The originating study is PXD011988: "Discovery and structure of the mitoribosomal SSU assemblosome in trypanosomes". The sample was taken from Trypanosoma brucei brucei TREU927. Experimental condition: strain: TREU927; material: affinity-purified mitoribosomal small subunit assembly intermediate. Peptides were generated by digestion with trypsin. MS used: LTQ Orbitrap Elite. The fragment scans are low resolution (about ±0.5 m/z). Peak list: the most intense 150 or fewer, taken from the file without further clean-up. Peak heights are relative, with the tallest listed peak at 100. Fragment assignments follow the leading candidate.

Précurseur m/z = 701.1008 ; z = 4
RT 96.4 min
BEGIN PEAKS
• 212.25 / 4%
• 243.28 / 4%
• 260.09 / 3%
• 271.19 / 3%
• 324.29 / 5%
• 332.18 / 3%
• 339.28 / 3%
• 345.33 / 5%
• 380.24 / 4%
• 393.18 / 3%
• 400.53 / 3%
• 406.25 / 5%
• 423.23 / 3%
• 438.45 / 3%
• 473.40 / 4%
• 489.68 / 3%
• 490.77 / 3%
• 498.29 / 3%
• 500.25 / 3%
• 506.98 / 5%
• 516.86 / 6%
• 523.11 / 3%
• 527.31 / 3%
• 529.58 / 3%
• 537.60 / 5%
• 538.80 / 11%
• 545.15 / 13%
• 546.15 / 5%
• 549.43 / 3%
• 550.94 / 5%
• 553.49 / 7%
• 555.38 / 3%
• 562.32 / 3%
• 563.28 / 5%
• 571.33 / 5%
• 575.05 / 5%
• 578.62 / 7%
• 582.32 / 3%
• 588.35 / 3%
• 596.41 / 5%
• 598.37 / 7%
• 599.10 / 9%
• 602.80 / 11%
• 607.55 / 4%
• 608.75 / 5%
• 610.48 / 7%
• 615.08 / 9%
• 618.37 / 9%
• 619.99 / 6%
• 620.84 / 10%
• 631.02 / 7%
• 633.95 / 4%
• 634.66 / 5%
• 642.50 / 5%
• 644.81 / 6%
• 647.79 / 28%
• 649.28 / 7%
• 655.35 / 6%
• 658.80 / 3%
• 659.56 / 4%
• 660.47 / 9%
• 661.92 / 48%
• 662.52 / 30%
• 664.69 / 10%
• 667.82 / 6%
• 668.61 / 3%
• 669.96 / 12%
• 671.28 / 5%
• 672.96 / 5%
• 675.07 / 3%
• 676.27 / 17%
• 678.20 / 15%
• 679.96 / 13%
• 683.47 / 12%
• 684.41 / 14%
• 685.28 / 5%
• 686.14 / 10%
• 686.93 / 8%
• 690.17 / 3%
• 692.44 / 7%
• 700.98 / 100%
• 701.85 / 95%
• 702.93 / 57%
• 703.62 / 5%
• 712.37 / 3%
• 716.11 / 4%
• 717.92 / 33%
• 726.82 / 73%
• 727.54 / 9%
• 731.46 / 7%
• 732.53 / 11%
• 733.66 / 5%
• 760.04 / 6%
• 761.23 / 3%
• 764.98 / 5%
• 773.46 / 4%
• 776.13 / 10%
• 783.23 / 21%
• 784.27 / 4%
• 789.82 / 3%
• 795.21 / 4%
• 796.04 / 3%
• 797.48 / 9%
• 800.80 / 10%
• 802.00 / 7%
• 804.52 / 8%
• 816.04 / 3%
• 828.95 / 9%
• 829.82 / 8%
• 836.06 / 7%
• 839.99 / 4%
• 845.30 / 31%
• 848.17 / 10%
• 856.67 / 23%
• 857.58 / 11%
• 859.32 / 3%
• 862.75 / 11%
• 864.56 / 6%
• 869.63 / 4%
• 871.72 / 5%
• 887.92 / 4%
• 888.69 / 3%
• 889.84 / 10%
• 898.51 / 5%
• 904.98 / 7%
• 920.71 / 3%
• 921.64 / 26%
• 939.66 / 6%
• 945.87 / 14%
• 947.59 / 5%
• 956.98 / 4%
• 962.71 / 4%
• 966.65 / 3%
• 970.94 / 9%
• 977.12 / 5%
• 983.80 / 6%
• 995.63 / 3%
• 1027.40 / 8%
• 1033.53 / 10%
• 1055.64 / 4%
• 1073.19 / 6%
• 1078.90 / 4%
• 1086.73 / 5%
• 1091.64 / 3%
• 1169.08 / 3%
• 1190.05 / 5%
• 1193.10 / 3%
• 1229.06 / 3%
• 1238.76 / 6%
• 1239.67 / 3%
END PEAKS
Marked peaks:
726.82 → y13 2+
661.92 → y12 2+
647.79 → y17 3+
856.67 → y15 2+
783.23 → y14 2+
676.27 → b12 2+
678.20 → b6
683.47 → y6-H2O
800.80 → y21 3+
970.94 → y17 2+
660.47 → b6-H2O
1027.40 → y18 2+
804.52 → b15 2+
760.04 → b14-H2O 2+
Leading candidate: GDTEFQALVEFIEGASYDQLISGRR (90%)
Chemical formula: C123H189N33O42
Theoretical neutral mass: 2800.3668 Da
Share of listed intensity explained: 21%
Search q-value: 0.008
Protein: Uncharacterized protein (Tb10.70.4220, Q38BS2)
Protein positions: 81-105
Organism: Trypanosoma brucei
Measured neutral mass: 2800.374 Da